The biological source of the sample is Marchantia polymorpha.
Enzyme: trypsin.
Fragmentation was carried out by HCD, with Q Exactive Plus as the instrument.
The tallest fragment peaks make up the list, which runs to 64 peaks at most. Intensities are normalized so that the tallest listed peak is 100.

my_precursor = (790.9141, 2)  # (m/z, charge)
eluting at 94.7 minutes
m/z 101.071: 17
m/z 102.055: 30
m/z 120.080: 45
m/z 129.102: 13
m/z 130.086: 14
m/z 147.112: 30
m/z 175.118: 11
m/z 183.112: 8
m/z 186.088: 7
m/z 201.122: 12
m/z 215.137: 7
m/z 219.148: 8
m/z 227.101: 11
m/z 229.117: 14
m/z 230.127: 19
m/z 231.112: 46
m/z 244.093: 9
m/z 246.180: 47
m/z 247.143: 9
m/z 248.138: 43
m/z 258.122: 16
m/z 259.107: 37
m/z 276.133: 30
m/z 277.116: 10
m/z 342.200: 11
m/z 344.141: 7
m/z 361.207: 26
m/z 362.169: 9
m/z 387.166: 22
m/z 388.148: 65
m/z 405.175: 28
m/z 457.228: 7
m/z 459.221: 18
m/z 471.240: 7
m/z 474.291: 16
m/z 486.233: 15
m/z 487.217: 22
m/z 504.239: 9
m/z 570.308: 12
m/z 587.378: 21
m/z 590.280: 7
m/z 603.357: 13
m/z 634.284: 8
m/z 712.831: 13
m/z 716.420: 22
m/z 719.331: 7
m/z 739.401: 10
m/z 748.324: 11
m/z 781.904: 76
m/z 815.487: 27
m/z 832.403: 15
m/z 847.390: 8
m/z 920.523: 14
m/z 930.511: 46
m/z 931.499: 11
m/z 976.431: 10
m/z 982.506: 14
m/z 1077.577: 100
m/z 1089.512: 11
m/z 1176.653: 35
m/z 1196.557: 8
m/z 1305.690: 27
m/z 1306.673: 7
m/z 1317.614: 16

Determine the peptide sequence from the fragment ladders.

Precursor: m/z 790.9141; charge: 2+; neutral mass: 1579.814 Da.

y series | from C-terminus | start H2O + H+ (19.018):
y1 147.112: +128.094 = K
y2 246.180: +99.068 = V
y3 361.207: +115.027 = D
y4 474.291: +113.084 = L/I
y5 587.378: +113.087 = L/I
y6 716.420: +129.042 = E
y7 815.487: +99.067 = V
y8 930.511: +115.024 = D
y9 1077.577: +147.066 = F
y10 1176.653: +99.076 = V
y11 1305.690: +129.037 = E
Gap from the last y ion to MH+: 275.13 = a gap that fits F + Q, or K + M(+15.99) (order open)

The b-ion series, read from the N-terminus, with a start of 1.007 (one proton):
b2 276.133: +275.126 = a gap that fits F + Q, or K + M(+15.99) (order open)
b3 405.175: +129.042 = E
b4 504.239: +99.064 = V

Together the steps give {275.126}EVFDVELLDVK, with each open stretch written as its mass. Read L as L or I.

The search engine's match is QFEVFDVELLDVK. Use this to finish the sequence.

The gap of 275.126 is QF, calculated 275.127.
The whole peptide comes to 1579.813 Da, against 1579.814 measured.

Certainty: very strong, 99%
Peak identities:
147.112,y1
246.180,y2
361.207,y3
474.291,y4
587.378,y5
716.420,y6
815.487,y7
930.511,y8
1077.577,y9
1176.653,y10
1305.690,y11
276.133,b2
405.175,b3
504.239,b4
129.102,y1-H2O
130.086,y1-NH3
258.122,b2-H2O
259.107,b2-NH3
387.166,b3-H2O
388.148,b3-NH3
486.233,b4-H2O
487.217,b4-NH3
634.284,b5-NH3
748.324,b6-H2O
847.390,b7-H2O
976.431,b8-H2O
1089.512,b9-H2O
101.071,a1
248.138,a2
781.904,parent-H2O 2+
201.122,int. EV-CO
219.148,int. VF-CO
229.117,int. EV
247.143,int. VF
277.116,int. FE
342.200,int. VEL
344.141,int. DVE
362.169,int. VFD
457.228,int. DVEL
471.240,int. ELLD
102.055,imm(E)
120.080,imm(F)